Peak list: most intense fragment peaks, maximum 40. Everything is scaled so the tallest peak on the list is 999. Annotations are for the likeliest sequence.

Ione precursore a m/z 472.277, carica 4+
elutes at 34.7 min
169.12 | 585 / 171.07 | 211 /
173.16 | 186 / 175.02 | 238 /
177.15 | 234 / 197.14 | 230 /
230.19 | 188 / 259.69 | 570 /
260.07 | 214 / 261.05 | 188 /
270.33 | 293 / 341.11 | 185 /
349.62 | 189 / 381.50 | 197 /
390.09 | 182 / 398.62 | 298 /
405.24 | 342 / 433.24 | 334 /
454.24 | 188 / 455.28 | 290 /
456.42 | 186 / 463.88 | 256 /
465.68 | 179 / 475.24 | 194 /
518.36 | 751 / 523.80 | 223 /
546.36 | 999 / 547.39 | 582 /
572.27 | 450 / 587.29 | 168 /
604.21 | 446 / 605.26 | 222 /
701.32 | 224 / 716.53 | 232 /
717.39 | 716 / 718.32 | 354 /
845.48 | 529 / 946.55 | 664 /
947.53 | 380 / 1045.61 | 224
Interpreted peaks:
ion	m/z
y1+	175.02
b2+	270.33
a3+	405.24
b3+	433.24
y4+	475.24
a4+	518.36
y9++	523.80
b4+	546.36
y10++	572.27
y5-NH3+	587.29
y5+	604.21
y5+ M+1	605.26
y6+	717.39
y6+ M+1	718.32
y7+	845.48
y8+	946.55
y8+ M+1	947.53
y9+	1045.61
Possible peptides:
1. LRYLPTPVTKIEQTAR (secure)
Modified residues: none; Formula: C85H144N24O24; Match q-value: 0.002

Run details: organism=Chlamydomonas reinhardtii. Recorded for this sample: material: cells; genotype: expressing Venus-3xFLAG-tagged chloroplast protein; treatment: anti-FLAG affinity purification; medium: TP medium, air bubbling, 150 umol photons m-2 s-1 light; extract: FLAG pull-down eluate, in-gel tryptic digest. For digestion, trypsin was used. Source instrument: Orbitrap Fusion Lumos. The fragment scans are low resolution (about ±0.5 m/z).